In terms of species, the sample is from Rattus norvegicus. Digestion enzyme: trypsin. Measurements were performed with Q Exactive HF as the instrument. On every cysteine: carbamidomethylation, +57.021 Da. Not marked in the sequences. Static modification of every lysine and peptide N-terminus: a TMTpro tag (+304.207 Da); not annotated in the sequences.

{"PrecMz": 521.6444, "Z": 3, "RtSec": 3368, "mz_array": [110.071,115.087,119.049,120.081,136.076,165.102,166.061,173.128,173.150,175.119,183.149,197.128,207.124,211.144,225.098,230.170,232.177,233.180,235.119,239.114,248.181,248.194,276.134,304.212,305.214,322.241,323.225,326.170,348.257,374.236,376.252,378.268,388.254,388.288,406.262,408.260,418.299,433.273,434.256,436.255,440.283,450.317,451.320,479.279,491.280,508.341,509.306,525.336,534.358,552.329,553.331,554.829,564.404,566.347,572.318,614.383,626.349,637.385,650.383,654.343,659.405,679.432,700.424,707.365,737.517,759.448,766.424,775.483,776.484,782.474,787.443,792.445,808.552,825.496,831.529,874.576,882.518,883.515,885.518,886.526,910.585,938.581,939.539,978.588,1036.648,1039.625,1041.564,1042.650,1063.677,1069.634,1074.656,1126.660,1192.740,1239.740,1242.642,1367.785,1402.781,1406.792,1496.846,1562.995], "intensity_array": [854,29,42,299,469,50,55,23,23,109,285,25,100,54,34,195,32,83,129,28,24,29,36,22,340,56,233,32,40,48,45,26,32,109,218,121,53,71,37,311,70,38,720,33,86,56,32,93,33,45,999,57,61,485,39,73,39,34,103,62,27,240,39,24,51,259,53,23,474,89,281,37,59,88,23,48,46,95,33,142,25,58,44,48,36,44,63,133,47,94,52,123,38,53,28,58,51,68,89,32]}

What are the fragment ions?
110.071 is imm. H, 120.081 is imm. F, 183.149 is int PI-CO, 207.124 is int PH-CO, 211.144 is int PI, 235.119 is int PH, 305.214 is tag ion, 326.170 is int PID, 378.268 is a1, 406.262 is b1, 451.320 is y1, 525.336 is a2, 553.331 is b2, 566.347 is y2, 650.383 is b3, 679.432 is y3, 759.448 is a4, 776.484 is y4, 787.443 is b4

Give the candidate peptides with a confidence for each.
TFPHPIDK
Probability: 99%

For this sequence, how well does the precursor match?
Error 0.0 ppm vs. calculated m/z 521.6444.

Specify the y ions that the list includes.
y1, y2, y3 and y4.

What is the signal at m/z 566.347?
Ion y2 is the peak at m/z 566.347: the last 2 residues (DK), charge 1+.

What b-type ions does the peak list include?
b1, b2, b3 and b4.